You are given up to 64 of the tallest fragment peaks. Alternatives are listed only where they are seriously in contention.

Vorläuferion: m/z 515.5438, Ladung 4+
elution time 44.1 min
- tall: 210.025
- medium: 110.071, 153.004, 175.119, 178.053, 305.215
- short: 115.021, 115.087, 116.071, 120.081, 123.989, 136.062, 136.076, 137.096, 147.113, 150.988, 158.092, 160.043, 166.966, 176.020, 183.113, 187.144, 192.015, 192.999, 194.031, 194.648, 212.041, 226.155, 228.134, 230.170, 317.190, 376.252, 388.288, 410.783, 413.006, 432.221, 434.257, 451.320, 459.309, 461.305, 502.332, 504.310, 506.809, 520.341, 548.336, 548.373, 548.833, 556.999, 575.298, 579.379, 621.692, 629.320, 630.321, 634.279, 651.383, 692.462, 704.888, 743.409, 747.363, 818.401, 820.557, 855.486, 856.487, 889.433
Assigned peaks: 175.12: y1 +R | 432.22: y3 +QE | 634.28: y5 +SD | 747.36: y6 +I | 818.40: y7 +A | 889.43: y8 +A | 704.89: y10++ +SK(+304.21) | 520.34: b2 +SK(+304.21) | 651.38: b3 +M | 158.09: y1-NH3 | 502.33: b2-H2O | 317.19: b3-H2O++ | 305.22: tag ion
Possible sequences:
* SK(+304.21)MSK(+304.21)AAISDQER (prob. 90%)
Theoretical neutral mass: 2058.1389 Da
Mass error: +3.5 ppm
Intensity explained: 15%
Cleavages seen: 8 of 12
Organism: Mus musculus
Precursor neutral mass: 2058.146 Da

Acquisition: The study covers Acyrthosiphon pisum and Mus musculus. Conditions of this sample: material: tissue membrane protein fraction (pooled TMT mix of six tissues); tmt channels: kidney, heart, brain, liver, brown adipose tissue, white adipose tissue (2 replicates each), tissue mixture; extract: SDC-ACE enriched de-palmitoylated peptides; method: TMTpro labelling, high pH RP fractionation, Orbitrap Exploris 480, HCD; fraction: high pH fraction 05. Enzymatic digestion was performed using trypsin. Peptides were fragmented with HCD.